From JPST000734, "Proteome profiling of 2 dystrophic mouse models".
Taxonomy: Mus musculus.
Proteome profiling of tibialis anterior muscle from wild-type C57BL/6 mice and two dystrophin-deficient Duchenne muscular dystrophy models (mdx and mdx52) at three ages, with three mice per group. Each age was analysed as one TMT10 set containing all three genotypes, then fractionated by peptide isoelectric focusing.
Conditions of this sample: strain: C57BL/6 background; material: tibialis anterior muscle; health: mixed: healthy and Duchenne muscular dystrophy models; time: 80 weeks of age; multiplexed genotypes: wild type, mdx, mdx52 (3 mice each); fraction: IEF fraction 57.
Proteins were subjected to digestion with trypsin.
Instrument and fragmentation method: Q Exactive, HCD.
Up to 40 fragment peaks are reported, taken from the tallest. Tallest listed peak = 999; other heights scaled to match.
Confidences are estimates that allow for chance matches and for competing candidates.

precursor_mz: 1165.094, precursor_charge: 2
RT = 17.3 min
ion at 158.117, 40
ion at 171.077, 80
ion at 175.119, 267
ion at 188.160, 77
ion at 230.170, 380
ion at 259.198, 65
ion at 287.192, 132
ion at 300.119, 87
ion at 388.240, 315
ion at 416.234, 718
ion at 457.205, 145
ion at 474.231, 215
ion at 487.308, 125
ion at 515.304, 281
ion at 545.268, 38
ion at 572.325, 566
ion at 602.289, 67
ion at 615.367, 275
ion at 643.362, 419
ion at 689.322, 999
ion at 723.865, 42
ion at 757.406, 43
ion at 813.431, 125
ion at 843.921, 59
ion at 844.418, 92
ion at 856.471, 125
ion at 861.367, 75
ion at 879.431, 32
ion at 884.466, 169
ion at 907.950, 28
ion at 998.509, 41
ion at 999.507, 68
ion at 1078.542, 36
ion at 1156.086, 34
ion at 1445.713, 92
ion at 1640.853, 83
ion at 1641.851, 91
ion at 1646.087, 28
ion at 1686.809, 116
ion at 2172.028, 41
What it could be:
1) (+229.16)-GEVGAP(+15.99)GAP(+15.99)GGK(+229.16)GDSGAP(+15.99)GER, probability 75%
Fragment ions:
ion at 158.117, 40 (?)
ion at 171.077, 80 (internal-P(+15.99)G)
ion at 175.119, 267 (y1)
ion at 188.160, 77 (?)
ion at 230.170, 380 (cleaved tag)
ion at 259.198, 65 (a1)
ion at 287.192, 132 (b1)
ion at 300.119, 87 (internal-P(+15.99)GE)
ion at 388.240, 315 (a2)
ion at 416.234, 718 (b2)
ion at 457.205, 145 (y4-17)
ion at 474.231, 215 (y4)
ion at 487.308, 125 (a3)
ion at 515.304, 281 (b3)
ion at 545.268, 38 (y5)
ion at 572.325, 566 (b4)
ion at 602.289, 67 (y6)
ion at 615.367, 275 (a5)
ion at 643.362, 419 (b5)
ion at 689.322, 999 (y7)
ion at 723.865, 42 (?)
ion at 757.406, 43 (internal-P(+15.99)GGK(+229.16)GD)
ion at 813.431, 125 (b7)
ion at 843.921, 59 (y16^2)
ion at 844.418, 92 (y16^2 13C)
ion at 856.471, 125 (a8)
ion at 861.367, 75 (y9)
ion at 879.431, 32 (y17^2)
ion at 884.466, 169 (b8)
ion at 907.950, 28 (y18^2)
ion at 998.509, 41 (?)
ion at 999.507, 68 (?)
ion at 1078.542, 36 (?)
ion at 1156.086, 34 (precursor-18^2)
ion at 1445.713, 92 (y13)
ion at 1640.853, 83 (b14)
ion at 1641.851, 91 (b14 13C)
ion at 1646.087, 28 (?)
ion at 1686.809, 116 (?)
ion at 2172.028, 41 (?)